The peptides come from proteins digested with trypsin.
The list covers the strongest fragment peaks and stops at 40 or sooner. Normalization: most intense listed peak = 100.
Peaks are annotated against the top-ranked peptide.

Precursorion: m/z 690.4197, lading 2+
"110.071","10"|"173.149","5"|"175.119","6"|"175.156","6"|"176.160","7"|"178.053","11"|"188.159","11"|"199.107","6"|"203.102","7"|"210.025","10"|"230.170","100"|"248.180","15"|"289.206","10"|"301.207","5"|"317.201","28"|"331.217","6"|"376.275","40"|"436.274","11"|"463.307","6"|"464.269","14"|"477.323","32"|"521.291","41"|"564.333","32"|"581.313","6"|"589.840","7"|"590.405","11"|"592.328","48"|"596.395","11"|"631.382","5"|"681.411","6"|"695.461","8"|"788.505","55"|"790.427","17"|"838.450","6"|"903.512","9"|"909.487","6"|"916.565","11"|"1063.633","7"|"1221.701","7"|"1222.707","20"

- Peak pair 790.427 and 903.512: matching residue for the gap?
  gap=113.085; residue=leucine or isoleucine (L/I); residue mass=113.084

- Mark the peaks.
  376.275 [y1 +K[+229.1629]]; 477.323 [y2 +T]; 590.405 [y3 +I]; 788.505 [y5 +PT]; 916.565 [y7 +GA]; 1063.633 [y8 +F]; 317.201 [b1 +[+229.1629]-S]; 464.269 [b2 +F]; 521.291 [b3 +G]; 592.328 [b4 +A]; 790.427 [b6 +PT]; 903.512 [b7 +I]; 289.206 [a1]; 436.274 [a2]; 564.333 [a4]; 681.411 [prec-18^2]; 199.107 [internal PT]; 230.170 [whole tag]

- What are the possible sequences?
    [+229.1629]-SFGAPTITK[+229.1629], probability 0.99

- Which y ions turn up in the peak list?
  y1, y2, y3, y5, y7 and y8.

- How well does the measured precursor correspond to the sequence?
  The deviation from the calculated m/z of 690.4186 is +1.6 ppm.

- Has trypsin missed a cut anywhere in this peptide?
  No, none.

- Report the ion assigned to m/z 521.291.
  The ion b3 accounts for m/z 521.291: the first 3 residues (SFG), charge 1+.